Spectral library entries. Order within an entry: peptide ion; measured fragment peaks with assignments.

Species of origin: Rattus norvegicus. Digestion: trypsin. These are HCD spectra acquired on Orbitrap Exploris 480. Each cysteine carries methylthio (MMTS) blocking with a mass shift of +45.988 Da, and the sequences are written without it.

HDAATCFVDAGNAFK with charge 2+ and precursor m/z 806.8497
MZ 699.389; intensity 100
MZ 698.887; intensity 71
MZ 110.071; intensity 34; annotation H immonium
MZ 253.094; intensity 19; annotation b2
MZ 129.102; intensity 9; annotation y1-18
MZ 1360.604; intensity 9; annotation y13
MZ 147.113; intensity 8; annotation y1
MZ 834.413; intensity 7
MZ 187.144; intensity 7
MZ 797.839; intensity 7; annotation parent-18^2
MZ 607.321; intensity 6; annotation y6
MZ 1475.643; intensity 6; annotation y14
MZ 120.081; intensity 6; annotation F immonium
MZ 1300.729; intensity 6
MZ 1018.542; intensity 6
MZ 1218.526; intensity 6; annotation y11
MZ 324.130; intensity 6; annotation b3
MZ 234.145; intensity 6
MZ 315.176; intensity 5
MZ 1299.714; intensity 5
MZ 215.139; intensity 5
MZ 997.481; intensity 5
MZ 156.077; intensity 5
MZ 731.432; intensity 5
MZ 650.862; intensity 5
MZ 395.167; intensity 5; annotation b4
MZ 1117.482; intensity 5; annotation y10
MZ 1289.563; intensity 5; annotation y12
MZ 136.076; intensity 5
MZ 294.181; intensity 5; annotation y2
MZ 1213.551; intensity 5
MZ 785.400; intensity 5
MZ 306.120; intensity 4; annotation b3-18
MZ 253.129; intensity 4
MZ 722.349; intensity 4; annotation y7
MZ 747.383; intensity 4
MZ 698.304; intensity 4
MZ 1476.626; intensity 4
MZ 379.236; intensity 4
MZ 666.352; intensity 4
MZ 1098.512; intensity 4
MZ 496.221; intensity 3; annotation b5
MZ 130.086; intensity 3; annotation y1-17
MZ 690.379; intensity 3
MZ 977.468; intensity 3
MZ 197.129; intensity 3
MZ 891.364; intensity 3; annotation b8
MZ 175.119; intensity 3
MZ 1006.384; intensity 3; annotation b9
MZ 235.119; intensity 3
MZ 169.134; intensity 3
MZ 266.151; intensity 3
MZ 244.093; intensity 3; annotation internal DAG
MZ 748.367; intensity 3
MZ 650.363; intensity 3
MZ 1091.032; intensity 3
MZ 876.417; intensity 3
MZ 821.417; intensity 3; annotation y8
MZ 1397.761; intensity 3
MZ 1319.532; intensity 3; annotation b13
MZ 553.256; intensity 3
MZ 1059.031; intensity 3
MZ 660.265; intensity 3; annotation b13^2
MZ 1342.604; intensity 3; annotation y13-18
Conf.: firm

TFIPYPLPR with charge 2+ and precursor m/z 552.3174
MZ 636.317; intensity 100
MZ 742.424; intensity 74; annotation y6
MZ 339.166; intensity 41
MZ 249.123; intensity 41; annotation b2
MZ 221.128; intensity 35; annotation a2
MZ 215.139; intensity 30
MZ 863.444; intensity 28
MZ 482.308; intensity 18; annotation y4
MZ 749.401; intensity 14
MZ 197.128; intensity 13
MZ 225.123; intensity 11
MZ 392.196; intensity 11
MZ 357.177; intensity 10
MZ 539.264; intensity 9
MZ 233.128; intensity 9
MZ 243.134; intensity 8
MZ 855.508; intensity 7; annotation y7
MZ 371.715; intensity 7; annotation y6^2
MZ 200.139; intensity 7
MZ 120.081; intensity 5; annotation F immonium
MZ 645.371; intensity 5; annotation y5
MZ 261.123; intensity 5
MZ 147.113; intensity 5
MZ 490.210; intensity 4
MZ 228.134; intensity 4
MZ 414.213; intensity 4
MZ 846.420; intensity 4
MZ 318.662; intensity 3
MZ 407.229; intensity 3
MZ 129.103; intensity 3
MZ 335.174; intensity 3
MZ 136.076; intensity 3; annotation Y immonium
MZ 359.168; intensity 3
MZ 618.307; intensity 3
MZ 199.181; intensity 3
MZ 272.173; intensity 3; annotation y2
MZ 428.261; intensity 3; annotation y7^2
MZ 731.398; intensity 2
MZ 255.145; intensity 2; annotation y2-17
MZ 110.071; intensity 2
MZ 452.250; intensity 2
MZ 508.221; intensity 2
MZ 130.087; intensity 2
MZ 173.129; intensity 2
MZ 424.256; intensity 2
MZ 183.114; intensity 2
MZ 504.279; intensity 2
MZ 311.174; intensity 2
MZ 211.145; intensity 2
MZ 987.492; intensity 2
MZ 217.135; intensity 2
MZ 462.217; intensity 1
MZ 241.660; intensity 1; annotation y4^2
MZ 874.414; intensity 1
MZ 294.145; intensity 1
MZ 227.177; intensity 1
MZ 362.208; intensity 1; annotation b3
MZ 183.150; intensity 1
MZ 876.468; intensity 1
MZ 603.337; intensity 1
MZ 175.120; intensity 1; annotation y1
MZ 759.385; intensity 1
MZ 436.251; intensity 1
MZ 242.096; intensity 1
Conf.: firm

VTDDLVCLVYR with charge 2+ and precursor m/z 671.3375
MZ 857.508; intensity 100
MZ 1141.535; intensity 58; annotation y9
MZ 699.331; intensity 51; annotation y5
MZ 798.398; intensity 50; annotation y6
MZ 173.128; intensity 31; annotation a2
MZ 201.123; intensity 26; annotation b2
MZ 136.076; intensity 22; annotation Y immonium
MZ 1242.587; intensity 22; annotation y10
MZ 1026.510; intensity 21; annotation y8
MZ 355.197; intensity 19
MZ 911.484; intensity 19; annotation y7
MZ 242.114; intensity 18
MZ 373.208; intensity 17
MZ 332.108; intensity 16; annotation internal TDD
MZ 120.081; intensity 14
MZ 970.589; intensity 14
MZ 431.177; intensity 11; annotation b4
MZ 128.107; intensity 10
MZ 544.260; intensity 9; annotation b5
MZ 175.119; intensity 9; annotation y1
MZ 338.181; intensity 8; annotation y2
MZ 429.253; intensity 8
MZ 260.123; intensity 7
MZ 345.214; intensity 7
MZ 516.264; intensity 7; annotation a5
MZ 445.195; intensity 6; annotation internal TDDL
MZ 224.103; intensity 6
MZ 437.251; intensity 6; annotation y3
MZ 215.139; intensity 6
MZ 550.334; intensity 6; annotation y4
MZ 711.403; intensity 6
MZ 147.112; intensity 6
MZ 267.148; intensity 5
MZ 199.180; intensity 5
MZ 298.140; intensity 5; annotation b3-18
MZ 217.081; intensity 5; annotation internal TD
MZ 110.071; intensity 5
MZ 129.103; intensity 5
MZ 632.329; intensity 5
MZ 947.508; intensity 5
MZ 185.165; intensity 4; annotation internal LV-28
MZ 187.145; intensity 4
MZ 450.271; intensity 4
MZ 486.292; intensity 4
MZ 919.477; intensity 4
MZ 183.113; intensity 4; annotation b2-18
MZ 327.203; intensity 4
MZ 310.177; intensity 4
MZ 344.147; intensity 4; annotation internal DDL
MZ 328.187; intensity 4; annotation internal DLV
MZ 572.234; intensity 4
MZ 526.252; intensity 4; annotation b5-18
MZ 229.118; intensity 4; annotation internal DL
MZ 580.311; intensity 4
MZ 468.283; intensity 4
MZ 316.152; intensity 4; annotation b3
MZ 598.320; intensity 4
MZ 159.092; intensity 4
MZ 417.200; intensity 3
MZ 519.243; intensity 3
MZ 1083.683; intensity 3
MZ 213.159; intensity 3; annotation internal LV
MZ 832.454; intensity 3
MZ 228.135; intensity 3
Conf.: good

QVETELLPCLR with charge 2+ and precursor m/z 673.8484
MZ 534.253; intensity 100; annotation y4
MZ 1119.553; intensity 86; annotation y9
MZ 664.839; intensity 71; annotation parent-18^2
MZ 200.139; intensity 61; annotation a2
MZ 647.336; intensity 55; annotation y5
MZ 760.420; intensity 54; annotation y6
MZ 990.511; intensity 51; annotation y8
MZ 889.463; intensity 40; annotation y7
MZ 183.113; intensity 37
MZ 120.081; intensity 36
MZ 552.231; intensity 25
MZ 182.129; intensity 24
MZ 228.134; intensity 23; annotation b2
MZ 210.124; intensity 22; annotation b2-18
MZ 219.149; intensity 18
MZ 423.186; intensity 17
MZ 872.546; intensity 16
MZ 213.087; intensity 14; annotation internal ET-18
MZ 175.119; intensity 14; annotation y1
MZ 231.098; intensity 14; annotation internal ET
MZ 211.107; intensity 13; annotation b2-17
MZ 570.242; intensity 13; annotation b5-17
MZ 339.165; intensity 12; annotation b3-18
MZ 247.144; intensity 12
MZ 247.111; intensity 12
MZ 357.177; intensity 11; annotation b3
MZ 441.195; intensity 11; annotation b4-17
MZ 166.086; intensity 11
MZ 841.440; intensity 11
MZ 129.102; intensity 9
MZ 136.076; intensity 9
MZ 517.224; intensity 9; annotation y4-17
MZ 340.149; intensity 9; annotation b3-17
MZ 1101.519; intensity 8
MZ 263.104; intensity 8
MZ 656.336; intensity 8
MZ 840.439; intensity 8
MZ 569.261; intensity 7; annotation b5-18
MZ 682.346; intensity 7; annotation b6-18
MZ 752.341; intensity 7
MZ 1099.669; intensity 7
MZ 346.180; intensity 6
MZ 952.451; intensity 6
MZ 1218.637; intensity 6
MZ 655.833; intensity 6
MZ 1102.544; intensity 6
MZ 440.216; intensity 6; annotation b4-18
MZ 110.072; intensity 6
MZ 392.146; intensity 6
MZ 795.423; intensity 6; annotation b7-18
MZ 865.422; intensity 6
MZ 155.118; intensity 6
MZ 1000.597; intensity 5
MZ 1035.521; intensity 5
MZ 344.184; intensity 5; annotation internal TEL
MZ 342.130; intensity 5
MZ 203.103; intensity 5; annotation internal ET-28
MZ 683.331; intensity 5; annotation b6-17
MZ 536.250; intensity 5
MZ 751.334; intensity 5
MZ 455.216; intensity 4
MZ 201.124; intensity 4
MZ 288.204; intensity 4; annotation y2
MZ 185.091; intensity 4
Conf.: firm